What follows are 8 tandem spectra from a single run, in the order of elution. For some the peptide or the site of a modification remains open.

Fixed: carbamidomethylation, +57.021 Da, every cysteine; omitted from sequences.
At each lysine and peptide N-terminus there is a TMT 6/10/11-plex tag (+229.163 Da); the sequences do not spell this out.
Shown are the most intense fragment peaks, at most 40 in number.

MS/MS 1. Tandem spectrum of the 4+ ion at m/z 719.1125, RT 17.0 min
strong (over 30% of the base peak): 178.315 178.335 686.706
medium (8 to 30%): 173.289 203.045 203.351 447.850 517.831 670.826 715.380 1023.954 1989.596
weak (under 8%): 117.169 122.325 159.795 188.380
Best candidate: not identified
Observed mass: 2872.421 Da

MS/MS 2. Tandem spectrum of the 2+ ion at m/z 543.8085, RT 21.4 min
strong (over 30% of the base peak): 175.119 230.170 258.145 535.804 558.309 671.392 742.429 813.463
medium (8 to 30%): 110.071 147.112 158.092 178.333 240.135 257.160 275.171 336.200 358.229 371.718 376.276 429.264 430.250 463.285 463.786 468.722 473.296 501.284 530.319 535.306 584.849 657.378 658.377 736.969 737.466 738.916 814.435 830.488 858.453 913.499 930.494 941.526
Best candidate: unknown
Observed mass: 1085.602 Da

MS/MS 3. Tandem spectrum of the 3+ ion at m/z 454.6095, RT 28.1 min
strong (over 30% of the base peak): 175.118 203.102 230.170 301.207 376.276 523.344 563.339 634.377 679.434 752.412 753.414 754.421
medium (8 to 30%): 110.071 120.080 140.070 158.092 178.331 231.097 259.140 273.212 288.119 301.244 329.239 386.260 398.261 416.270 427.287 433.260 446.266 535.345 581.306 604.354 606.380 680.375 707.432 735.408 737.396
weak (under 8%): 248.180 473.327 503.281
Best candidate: unidentified
Observed mass: 1360.807 Da

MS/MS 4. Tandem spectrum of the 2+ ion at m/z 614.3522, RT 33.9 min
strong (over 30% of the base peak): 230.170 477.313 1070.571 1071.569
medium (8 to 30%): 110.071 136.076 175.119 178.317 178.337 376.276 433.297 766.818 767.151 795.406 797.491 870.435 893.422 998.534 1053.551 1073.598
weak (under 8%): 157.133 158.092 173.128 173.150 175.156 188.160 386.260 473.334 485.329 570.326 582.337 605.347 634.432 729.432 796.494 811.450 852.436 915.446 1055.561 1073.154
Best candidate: none found
Observed mass: 1226.690 Da

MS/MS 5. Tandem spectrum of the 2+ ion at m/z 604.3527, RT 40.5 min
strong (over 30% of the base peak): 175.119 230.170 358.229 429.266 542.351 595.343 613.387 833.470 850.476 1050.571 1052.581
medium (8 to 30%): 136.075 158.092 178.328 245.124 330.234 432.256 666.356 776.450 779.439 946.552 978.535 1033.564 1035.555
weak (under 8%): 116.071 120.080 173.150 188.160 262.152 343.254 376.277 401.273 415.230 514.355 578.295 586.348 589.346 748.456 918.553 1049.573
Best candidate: IQAFSVASR [moderate]
Observed mass: 1206.691 Da
Fragment ions: F immonium = 120.080 | y1-NH3 = 158.092 | y1 = 175.119 | intact tag = 230.170 | y2-NH3 = 245.124 | y2 = 262.152 | b1 = 343.254 | y4-NH3 = 415.230 | y4 = 432.256 | a3 = 514.355 | b3 = 542.351 | p-H2O++ = 595.343 | y6 = 666.356 | a5 = 748.456 | b5 = 776.450 | b7 = 946.552

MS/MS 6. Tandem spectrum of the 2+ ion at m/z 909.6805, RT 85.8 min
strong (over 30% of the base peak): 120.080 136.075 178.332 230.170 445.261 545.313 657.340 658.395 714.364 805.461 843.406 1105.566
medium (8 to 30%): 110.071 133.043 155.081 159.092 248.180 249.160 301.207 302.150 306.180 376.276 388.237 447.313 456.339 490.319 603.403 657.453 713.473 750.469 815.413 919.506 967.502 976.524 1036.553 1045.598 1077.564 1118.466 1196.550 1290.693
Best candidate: none found
Observed mass: 1817.346 Da

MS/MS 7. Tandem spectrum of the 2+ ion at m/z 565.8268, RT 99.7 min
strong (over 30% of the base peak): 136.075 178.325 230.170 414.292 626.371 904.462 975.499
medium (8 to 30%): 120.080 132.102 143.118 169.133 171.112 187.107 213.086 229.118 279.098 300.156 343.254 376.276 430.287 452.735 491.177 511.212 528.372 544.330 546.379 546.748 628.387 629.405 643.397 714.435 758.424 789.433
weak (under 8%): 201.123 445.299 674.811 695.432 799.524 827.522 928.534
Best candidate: no peptide assigned
Observed mass: 1129.639 Da

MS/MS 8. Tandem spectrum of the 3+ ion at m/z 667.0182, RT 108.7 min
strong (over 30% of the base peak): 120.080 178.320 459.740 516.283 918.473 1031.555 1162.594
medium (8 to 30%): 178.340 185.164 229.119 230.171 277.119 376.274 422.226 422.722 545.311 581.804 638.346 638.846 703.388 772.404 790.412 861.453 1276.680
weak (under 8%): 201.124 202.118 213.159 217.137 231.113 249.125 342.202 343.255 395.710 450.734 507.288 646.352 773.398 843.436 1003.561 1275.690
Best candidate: none found
Observed mass: 1998.033 Da

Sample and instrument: The sample was taken from Homo sapiens. Recorded for this sample: material: cultured cells. The peptides result from digestion with trypsin. Measured on Orbitrap Fusion Lumos (HCD).